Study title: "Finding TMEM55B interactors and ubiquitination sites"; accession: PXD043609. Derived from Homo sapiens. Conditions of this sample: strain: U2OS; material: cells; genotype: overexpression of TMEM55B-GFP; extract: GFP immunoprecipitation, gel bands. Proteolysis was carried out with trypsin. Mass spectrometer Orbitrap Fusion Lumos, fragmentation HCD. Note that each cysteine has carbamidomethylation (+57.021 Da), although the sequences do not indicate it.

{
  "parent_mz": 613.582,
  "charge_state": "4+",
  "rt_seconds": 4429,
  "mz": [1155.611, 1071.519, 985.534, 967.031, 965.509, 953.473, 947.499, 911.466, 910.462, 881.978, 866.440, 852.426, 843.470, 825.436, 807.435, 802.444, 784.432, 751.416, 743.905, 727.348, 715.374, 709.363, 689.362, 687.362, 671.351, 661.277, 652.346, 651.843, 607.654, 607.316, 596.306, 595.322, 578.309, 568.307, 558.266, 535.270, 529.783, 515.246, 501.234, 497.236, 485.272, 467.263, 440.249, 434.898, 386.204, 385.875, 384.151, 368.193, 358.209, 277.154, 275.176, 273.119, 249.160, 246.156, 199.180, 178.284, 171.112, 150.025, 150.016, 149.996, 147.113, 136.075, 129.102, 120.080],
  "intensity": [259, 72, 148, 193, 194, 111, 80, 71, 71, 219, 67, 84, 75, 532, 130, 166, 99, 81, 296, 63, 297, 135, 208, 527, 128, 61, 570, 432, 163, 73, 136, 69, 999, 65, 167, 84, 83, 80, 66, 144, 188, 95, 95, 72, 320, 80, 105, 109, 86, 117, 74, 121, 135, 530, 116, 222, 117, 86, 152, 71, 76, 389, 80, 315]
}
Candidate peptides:
1) IGSGGFGLIYLAFPTNKPEKDAR - very strong, 99%
Elemental formula: C113H175N29O32
Explained intensity: 65%
Bonds covered: 12 of 22
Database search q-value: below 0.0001
Source protein: Serine/threonine-protein kinase VRK2 (VRK2, Q86Y07)
Residues: 35-57
Protein's organism: Homo sapiens
Neutral mass: 2450.299 Da
Peak annotations:
246.156 y2 +AR
715.374 y6
843.470 y7 +K
529.783 y9^2+ +TN
1155.611 y10 +P
578.309 y10^2+
385.875 y10^3+
651.843 y11^2+ +F
434.898 y11^3+
687.362 y12^2+ +A
743.905 y13^2+ +L
825.436 y14^2+ +Y
881.978 y15^2+ +I
967.031 y17^2+ +GL
171.112 b2 +IG
689.362 b8
802.444 b9 +I
965.509 b10 +Y
558.266 b7-18
671.351 b8-18
784.432 b9-18
947.499 b10-18
249.160 internal IY-28
277.154 internal IY
120.080 imm F
136.075 imm Y
652.346 y11^2+ M+1